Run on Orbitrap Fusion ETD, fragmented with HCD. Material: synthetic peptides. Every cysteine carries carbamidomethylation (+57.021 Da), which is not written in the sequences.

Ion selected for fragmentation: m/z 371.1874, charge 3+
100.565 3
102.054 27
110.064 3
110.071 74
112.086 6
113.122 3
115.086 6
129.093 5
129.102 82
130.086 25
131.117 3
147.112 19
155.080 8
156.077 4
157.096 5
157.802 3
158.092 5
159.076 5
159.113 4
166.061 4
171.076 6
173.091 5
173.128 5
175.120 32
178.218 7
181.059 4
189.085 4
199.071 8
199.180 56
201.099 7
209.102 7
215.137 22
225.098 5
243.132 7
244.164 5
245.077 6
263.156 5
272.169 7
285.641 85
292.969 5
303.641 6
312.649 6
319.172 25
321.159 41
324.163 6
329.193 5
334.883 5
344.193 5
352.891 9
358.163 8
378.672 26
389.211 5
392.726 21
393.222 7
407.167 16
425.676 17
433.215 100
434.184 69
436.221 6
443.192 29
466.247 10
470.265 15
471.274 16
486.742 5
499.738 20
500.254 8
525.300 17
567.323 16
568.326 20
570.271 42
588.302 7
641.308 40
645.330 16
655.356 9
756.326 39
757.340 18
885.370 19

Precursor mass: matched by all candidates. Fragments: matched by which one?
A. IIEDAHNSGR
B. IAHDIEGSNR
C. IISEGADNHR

Which one? A, IIEDAHNSGR. Matched b and y ions per candidate: 12 for A, 3 for B and 5 for C.

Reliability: very strong, 99%
Ion assignments:
y1	175.120
y3	319.172
y4	433.215
y5	570.271
y5^2	285.641
y6	641.308
y6^2	321.159
y7	756.326
y7^2	378.672
y8	885.370
y8^2	443.192
y9^2	499.738
y1-NH3	158.092
y6-NH3^2	312.649
y8-H2O^2	434.184
a2	199.180
int(AH)	209.102
int(IE-CO)	215.137
int(IE)	243.132
int(ED)	245.077
int(IED)	358.163
immonium E	102.054
immonium H	110.071
immonium R-NH3	112.086
y7+i	757.340